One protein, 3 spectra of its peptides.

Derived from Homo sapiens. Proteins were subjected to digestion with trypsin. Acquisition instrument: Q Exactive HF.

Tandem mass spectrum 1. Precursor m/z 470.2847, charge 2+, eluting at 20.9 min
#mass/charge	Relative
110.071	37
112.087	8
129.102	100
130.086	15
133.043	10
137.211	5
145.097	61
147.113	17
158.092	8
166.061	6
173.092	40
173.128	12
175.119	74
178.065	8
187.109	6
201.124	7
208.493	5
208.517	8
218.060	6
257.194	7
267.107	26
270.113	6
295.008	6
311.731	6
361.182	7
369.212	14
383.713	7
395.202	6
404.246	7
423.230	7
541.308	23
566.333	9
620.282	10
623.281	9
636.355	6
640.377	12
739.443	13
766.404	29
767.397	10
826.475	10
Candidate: LSVVHEKK, almost certain, 99%
Labelled peaks:
  110.071 imm H
  129.102 y1-H2O
  130.086 y1-NH3
  147.113 y1
  173.128 a2
  201.124 b2
  257.194 y2-H2O
  395.202 internal-HEK
  404.246 y3
  541.308 y4
  640.377 y5
  739.443 y6
  826.475 y7

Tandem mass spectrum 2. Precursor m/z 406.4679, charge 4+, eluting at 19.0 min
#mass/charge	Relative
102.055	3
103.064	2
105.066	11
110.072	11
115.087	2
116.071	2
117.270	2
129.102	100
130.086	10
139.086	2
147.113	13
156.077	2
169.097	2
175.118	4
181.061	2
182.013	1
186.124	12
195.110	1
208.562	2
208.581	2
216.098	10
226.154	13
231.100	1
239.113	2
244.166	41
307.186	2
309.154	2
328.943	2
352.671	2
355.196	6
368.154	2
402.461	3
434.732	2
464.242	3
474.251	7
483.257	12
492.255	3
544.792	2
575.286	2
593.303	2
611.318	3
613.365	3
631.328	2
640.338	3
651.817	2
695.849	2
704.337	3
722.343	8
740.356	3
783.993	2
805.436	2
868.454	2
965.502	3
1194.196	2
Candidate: KSQEGKPKEHTEPK, almost certain, 99%
Labelled peaks:
  102.055 imm E
  110.072 imm H
  129.102 y1-H2O
  130.086 y1-NH3
  147.113 y1
  226.154 y2-H2O
  244.166 y2
  355.196 y3-H2O
  368.154 internal-EHT
  434.732 y7^2
  474.251 y4
  483.257 y8^2
  492.255 internal-PKEH
  593.303 y5-H2O
  611.318 y5
  631.328 y11-H2O^2
  640.338 y11^2
  695.849 y12-NH3^2
  722.343 y6-H2O
  740.356 y6
  868.454 y7
  965.502 y8

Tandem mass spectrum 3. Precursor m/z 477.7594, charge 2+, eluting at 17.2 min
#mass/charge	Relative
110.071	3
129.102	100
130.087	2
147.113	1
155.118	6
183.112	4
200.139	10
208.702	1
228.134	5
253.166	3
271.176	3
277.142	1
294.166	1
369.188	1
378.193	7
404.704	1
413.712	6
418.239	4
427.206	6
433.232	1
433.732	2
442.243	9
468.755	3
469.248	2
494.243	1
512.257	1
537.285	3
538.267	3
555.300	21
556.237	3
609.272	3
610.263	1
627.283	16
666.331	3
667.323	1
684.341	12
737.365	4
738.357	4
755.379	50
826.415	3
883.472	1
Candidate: AKAEHRDK, almost certain, 99%
Labelled peaks:
  110.071 imm H
  129.102 y1-H2O
  130.087 y1-NH3
  147.113 y1
  183.112 b2-NH3
  200.139 b2
  253.166 b3-H2O
  271.176 b3
  294.166 internal-HR
  369.188 y6-H2O^2
  378.193 y6^2
  404.704 b7^2
  418.239 y3
  433.232 y7-H2O^2
  433.732 y7-NH3^2
  442.243 y7^2
  468.755 p-H2O^2
  469.248 p-NH3^2
  494.243 internal-AEHR
  538.267 y4-NH3
  555.300 y4
  666.331 y5-H2O
  684.341 y5
  737.365 y6-H2O
  738.357 y6-NH3
  755.379 y6
  883.472 y7

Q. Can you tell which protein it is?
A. Calpastatin (CAST, P20810).

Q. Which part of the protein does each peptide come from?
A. LSVVHEKK (44-51), KSQEGKPKEHTEPK (51-64), AKAEHRDK (599-606).

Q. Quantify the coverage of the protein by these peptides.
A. The covered part amounts to 29 of 708 residues (4%).